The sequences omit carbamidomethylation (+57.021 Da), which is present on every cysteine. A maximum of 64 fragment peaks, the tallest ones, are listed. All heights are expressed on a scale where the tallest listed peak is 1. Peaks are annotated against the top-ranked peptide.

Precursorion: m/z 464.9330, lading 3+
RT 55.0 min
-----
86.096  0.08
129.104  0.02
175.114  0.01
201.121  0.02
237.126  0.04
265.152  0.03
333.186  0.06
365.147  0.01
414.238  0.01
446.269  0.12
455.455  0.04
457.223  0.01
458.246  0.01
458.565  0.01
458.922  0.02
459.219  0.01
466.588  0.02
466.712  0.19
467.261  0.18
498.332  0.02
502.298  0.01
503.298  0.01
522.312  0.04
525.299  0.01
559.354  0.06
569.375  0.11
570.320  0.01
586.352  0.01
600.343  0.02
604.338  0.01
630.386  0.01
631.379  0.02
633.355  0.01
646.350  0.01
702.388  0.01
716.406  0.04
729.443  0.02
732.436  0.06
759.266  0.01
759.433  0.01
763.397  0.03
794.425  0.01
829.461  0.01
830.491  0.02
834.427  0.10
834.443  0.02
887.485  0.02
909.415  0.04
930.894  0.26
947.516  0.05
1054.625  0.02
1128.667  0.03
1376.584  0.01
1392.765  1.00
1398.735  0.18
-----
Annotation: 446.27 (y4) | 86.10 (immonium L/I) | 333.19 (y3) | 559.35 (y5) | 947.52 (b8) | 237.13 (a2) | 1128.67 (y10) | 763.40 (b6) | 458.92 (precursor-H2O^3) | 887.49 (y8) | 759.43 (y7) | 630.39 (y6)
Suggested sequence: TYLKQEAILSAR
Certainty: 99%
Lower-ranked matches: -
Theoretical neutral mass: 1391.7773 Da
Precursor mass error: -0.1 ppm
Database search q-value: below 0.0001
Neutral mass: 1391.777 Da
Stretches of unproven order: T1-Y2, L3-K4, S10-R12

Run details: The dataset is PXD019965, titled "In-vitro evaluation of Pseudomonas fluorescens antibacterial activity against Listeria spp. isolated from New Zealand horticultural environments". This sample is of Pseudomonas fluorescens origin. The enzyme used for digestion was trypsin. Spectrometer: TripleTOF 6600.